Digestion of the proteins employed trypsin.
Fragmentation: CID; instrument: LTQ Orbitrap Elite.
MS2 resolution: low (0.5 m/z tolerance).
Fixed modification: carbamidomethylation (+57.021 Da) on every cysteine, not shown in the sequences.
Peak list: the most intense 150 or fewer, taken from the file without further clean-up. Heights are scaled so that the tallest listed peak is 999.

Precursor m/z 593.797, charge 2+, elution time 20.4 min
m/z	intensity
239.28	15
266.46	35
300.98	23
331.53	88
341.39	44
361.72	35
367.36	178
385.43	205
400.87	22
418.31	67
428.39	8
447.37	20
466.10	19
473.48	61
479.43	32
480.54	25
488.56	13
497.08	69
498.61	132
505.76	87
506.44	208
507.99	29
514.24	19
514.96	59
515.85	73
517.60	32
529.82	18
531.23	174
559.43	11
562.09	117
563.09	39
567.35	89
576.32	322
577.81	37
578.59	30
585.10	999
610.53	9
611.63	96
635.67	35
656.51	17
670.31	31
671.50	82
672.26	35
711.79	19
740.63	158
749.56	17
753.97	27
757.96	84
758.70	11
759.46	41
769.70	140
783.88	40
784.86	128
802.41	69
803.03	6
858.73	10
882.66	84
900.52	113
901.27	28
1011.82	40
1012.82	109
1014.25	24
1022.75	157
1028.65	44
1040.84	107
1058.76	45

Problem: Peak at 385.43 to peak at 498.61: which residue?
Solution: A gap of 113.18 fits leucine or isoleucine (L/I), residue mass 113.08.

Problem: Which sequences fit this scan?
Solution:
  GTQCELITHK: 0.99

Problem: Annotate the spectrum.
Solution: [(266.46, "y2-H2O+"), (367.36, "y3-H2O+"), (385.43, "y3+"), (498.61, "y4+"), (514.96, "y8++"), (576.32, "b5+"), (585.10, "prec-H2O++"), (611.63, "y5+"), (671.50, "b6-H2O+"), (740.63, "y6+"), (802.41, "b7+"), (882.66, "y7-H2O+"), (900.52, "y7+"), (1011.82, "y8-NH3+"), (1022.75, "b9-H2O+"), (1028.65, "y8+"), (1040.84, "b9+")]

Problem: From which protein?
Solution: Adenylate kinase 2, chloroplastic (At5g47840, Q9FIJ7), residues 78 to 87 (not unique: other genes encoding it, 3).